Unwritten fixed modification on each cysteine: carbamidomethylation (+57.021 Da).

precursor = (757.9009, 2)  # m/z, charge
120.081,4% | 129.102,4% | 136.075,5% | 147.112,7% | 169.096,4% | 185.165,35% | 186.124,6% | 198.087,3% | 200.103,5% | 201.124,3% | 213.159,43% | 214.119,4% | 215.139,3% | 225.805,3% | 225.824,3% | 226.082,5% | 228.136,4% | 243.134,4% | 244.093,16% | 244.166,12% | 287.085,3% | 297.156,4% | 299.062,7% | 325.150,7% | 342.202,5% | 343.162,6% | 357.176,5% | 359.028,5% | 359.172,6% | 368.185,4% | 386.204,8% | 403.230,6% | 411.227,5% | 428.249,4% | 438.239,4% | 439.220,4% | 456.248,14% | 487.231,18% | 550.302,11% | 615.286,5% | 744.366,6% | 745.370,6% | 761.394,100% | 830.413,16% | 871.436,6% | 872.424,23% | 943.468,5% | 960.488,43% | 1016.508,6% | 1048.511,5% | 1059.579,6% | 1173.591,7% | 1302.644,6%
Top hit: VLENVAQPNFQQK
Confidence in the match: firm
Modifications: none
Share of listed intensity explained: 80%
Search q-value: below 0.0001
Protein match: SEC7 domain-containing protein (LOC101254941, A0A3Q7EKD0)
Location: 454-466
Neutral mass: 1513.787 Da
Peak assignments:
120.081,4% <F immonium> | 129.102,4% <y1-H2O> | 136.075,5% <n/a> | 147.112,7% <y1> | 169.096,4% <n/a> | 185.165,35% <a2> | 186.124,6% <int(NV-CO)> | 198.087,3% <n/a> | 200.103,5% <int(AQ)> | 201.124,3% <n/a> | 213.159,43% <b2> | 214.119,4% <int(NV)> | 215.139,3% <int(LE-CO)> | 225.805,3% <n/a> | 225.824,3% <n/a> | 226.082,5% <int(EN-H2O)> | 228.136,4% <n/a> | 243.134,4% <int(LE)> | 244.093,16% <int(EN)> | 244.166,12% <n/a> | 287.085,3% <n/a> | 297.156,4% <int(AQP)> | 299.062,7% <n/a> | 325.150,7% <int(ENV-H2O)> | 342.202,5% <b3> | 343.162,6% <int(ENV)> | 357.176,5% <int(LEN)> | 359.028,5% <n/a> | 359.172,6% <int(PNF)> | 368.185,4% <n/a> | 386.204,8% <y3-NH3> | 403.230,6% <y3> | 411.227,5% <n/a> | 428.249,4% <a4> | 438.239,4% <b4-H2O> | 439.220,4% <b4-NH3> | 456.248,14% <b4> | 487.231,18% <int(QPNF)> | 550.302,11% <y4> | 615.286,5% <int(PNFQQ)> | 744.366,6% <y6-NH3> | 745.370,6% <n/a> | 761.394,100% <y6> | 830.413,16% <n/a> | 871.436,6% <n/a> | 872.424,23% <y7-NH3> | 943.468,5% <y8-NH3> | 960.488,43% <y8> | 1016.508,6% <n/a> | 1048.511,5% <n/a> | 1059.579,6% <n/a> | 1173.591,7% <y10> | 1302.644,6% <y11>

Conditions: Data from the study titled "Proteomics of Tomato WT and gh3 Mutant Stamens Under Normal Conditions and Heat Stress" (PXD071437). Species of origin: Solanum lycopersicum. Recorded for this sample: strain: Micro-Tom; material: stamens from 10 mm floral buds. Proteins were digested with trypsin. Acquired on Q Exactive.